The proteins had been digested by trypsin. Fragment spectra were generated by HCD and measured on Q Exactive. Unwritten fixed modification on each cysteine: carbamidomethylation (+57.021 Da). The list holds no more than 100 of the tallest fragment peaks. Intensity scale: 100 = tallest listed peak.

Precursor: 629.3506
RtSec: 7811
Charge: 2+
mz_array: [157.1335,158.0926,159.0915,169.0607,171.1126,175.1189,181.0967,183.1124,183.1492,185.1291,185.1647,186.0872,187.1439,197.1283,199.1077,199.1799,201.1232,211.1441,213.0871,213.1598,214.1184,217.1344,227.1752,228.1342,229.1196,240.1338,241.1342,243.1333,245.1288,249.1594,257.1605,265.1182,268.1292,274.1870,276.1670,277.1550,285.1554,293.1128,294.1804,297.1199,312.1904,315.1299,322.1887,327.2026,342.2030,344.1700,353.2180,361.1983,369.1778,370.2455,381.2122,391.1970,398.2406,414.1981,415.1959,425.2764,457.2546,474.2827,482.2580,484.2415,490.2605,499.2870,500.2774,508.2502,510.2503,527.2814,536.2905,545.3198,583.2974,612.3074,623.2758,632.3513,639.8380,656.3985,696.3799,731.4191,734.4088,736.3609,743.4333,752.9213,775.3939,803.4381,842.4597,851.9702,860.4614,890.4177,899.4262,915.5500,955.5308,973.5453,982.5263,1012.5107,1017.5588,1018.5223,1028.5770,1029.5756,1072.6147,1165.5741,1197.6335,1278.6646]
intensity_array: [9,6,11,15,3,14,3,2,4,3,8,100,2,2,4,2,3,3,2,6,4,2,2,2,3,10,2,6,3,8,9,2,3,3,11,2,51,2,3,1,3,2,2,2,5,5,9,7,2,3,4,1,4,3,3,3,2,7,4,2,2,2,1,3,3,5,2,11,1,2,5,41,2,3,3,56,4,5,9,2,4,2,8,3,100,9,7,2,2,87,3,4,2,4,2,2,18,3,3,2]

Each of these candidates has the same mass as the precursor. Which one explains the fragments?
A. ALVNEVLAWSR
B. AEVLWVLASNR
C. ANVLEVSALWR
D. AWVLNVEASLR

C = ANVLEVSALWR.

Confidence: confident
Explained peaks:
175.1189: y1 +R
361.1983: y2 +W
474.2827: y3 +L
545.3198: y4 +A
632.3513: y5 +S
731.4191: y6 +V
860.4614: y7 +E
973.5453: y8 +L
1072.6147: y9 +V
186.0872: b2 +AN
285.1554: b3 +V
398.2406: b4 +L
527.2814: b5 +E
344.1700: y2-NH3
457.2546: y3-NH3
842.4597: y7-H2O
955.5308: y8-H2O
169.0607: b2-NH3
268.1292: b3-NH3
381.2122: b4-NH3
510.2503: b5-NH3
158.0926: a2
257.1605: a3
370.2455: a4
499.2870: a5
157.1335: internal AL-CO
185.1291: internal AL
185.1647: internal VL-CO
201.1232: internal EV-CO
213.1598: internal VL
214.1184: internal NV
229.1196: internal EV
243.1333: internal LE
327.2026: internal NVL
342.2030: internal VLE
159.0915: imm. W